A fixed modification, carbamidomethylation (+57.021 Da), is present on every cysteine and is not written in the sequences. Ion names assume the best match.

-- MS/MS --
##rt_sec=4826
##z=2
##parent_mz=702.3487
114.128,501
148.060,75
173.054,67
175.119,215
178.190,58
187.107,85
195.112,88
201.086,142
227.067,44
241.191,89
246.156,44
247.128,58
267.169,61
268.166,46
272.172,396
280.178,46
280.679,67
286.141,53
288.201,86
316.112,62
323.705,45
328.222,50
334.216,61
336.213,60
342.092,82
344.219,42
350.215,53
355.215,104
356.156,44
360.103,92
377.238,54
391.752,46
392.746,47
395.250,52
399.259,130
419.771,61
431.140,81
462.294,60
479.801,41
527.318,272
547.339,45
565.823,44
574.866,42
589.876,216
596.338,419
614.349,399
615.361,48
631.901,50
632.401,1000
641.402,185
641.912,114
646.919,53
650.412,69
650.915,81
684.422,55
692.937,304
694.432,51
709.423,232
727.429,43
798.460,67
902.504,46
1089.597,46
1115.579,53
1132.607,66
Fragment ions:
mz,ion
148.060,y1
247.128,y2
241.191,b2
328.222,b3
399.259,b4
527.318,b5
614.349,b6
727.429,b7
798.460,b8
596.338,b6-H2O
709.423,b7-H2O
114.128,a1
316.112,int AED
342.092,int EDD-H2O
360.103,int EDD
431.140,int AEDD
Rank 1: (+28.03)-IVSAQSLAEDDVE
Match confidence: good, 90%
Mods: dimethylation on the N-terminus | Precursor mass error: +0.1 ppm | Cleavages seen: 9 of 12 | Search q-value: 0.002 | Source protein: Mitochondrial import receptor subunit TOM20 homolog (Tomm20, Q9DCC8) | Location: 133-145 | Observed mass: 1402.683 Da | Stretches of unproven order: I1-V2, E9-D11

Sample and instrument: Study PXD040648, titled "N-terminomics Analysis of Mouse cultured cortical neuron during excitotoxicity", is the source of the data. The sample was obtained from Mus musculus. The sample: strain: C57BL/6; material: primary cortical neurons (embryonic, 7 days in vitro); medium: neurobasal medium with B27; extract: N-terminal peptide enrichment (TAILS); fraction: fraction 1. Digested with trypsin. Data were collected with HCD fragmentation on LTQ Orbitrap.